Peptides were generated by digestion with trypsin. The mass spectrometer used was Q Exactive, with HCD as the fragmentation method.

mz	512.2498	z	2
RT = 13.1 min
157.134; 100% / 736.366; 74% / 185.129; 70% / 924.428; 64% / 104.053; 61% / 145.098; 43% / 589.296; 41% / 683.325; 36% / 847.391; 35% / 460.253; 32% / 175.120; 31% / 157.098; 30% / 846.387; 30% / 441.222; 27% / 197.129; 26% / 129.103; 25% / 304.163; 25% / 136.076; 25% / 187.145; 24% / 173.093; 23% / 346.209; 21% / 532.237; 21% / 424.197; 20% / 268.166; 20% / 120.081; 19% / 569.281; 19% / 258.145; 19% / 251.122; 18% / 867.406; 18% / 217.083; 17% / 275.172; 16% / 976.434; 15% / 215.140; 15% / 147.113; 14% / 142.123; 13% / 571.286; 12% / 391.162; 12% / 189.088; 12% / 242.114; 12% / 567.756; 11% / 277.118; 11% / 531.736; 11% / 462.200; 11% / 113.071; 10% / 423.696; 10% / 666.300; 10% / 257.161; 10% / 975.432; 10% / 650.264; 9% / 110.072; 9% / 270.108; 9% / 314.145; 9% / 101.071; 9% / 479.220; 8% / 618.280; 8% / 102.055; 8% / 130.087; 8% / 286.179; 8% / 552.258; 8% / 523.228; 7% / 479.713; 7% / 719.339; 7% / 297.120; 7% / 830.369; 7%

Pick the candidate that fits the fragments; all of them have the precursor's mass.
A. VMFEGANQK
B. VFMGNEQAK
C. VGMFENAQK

It is C, VGMFENAQK.

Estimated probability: 99%
Fragment matches:
147.113,y1
275.172,y2
346.209,y3
460.253,y4
589.296,y5
736.366,y6
867.406,y7
924.428,y8
157.098,b2
130.087,y1-NH3
257.161,y2-H2O
258.145,y2-NH3
571.286,y5-H2O
719.339,y6-NH3
129.103,a2
314.145,NAQ internal
391.162,FEN internal
462.200,FENA internal
101.071,imm Q
102.055,imm E
104.053,imm M
120.081,imm F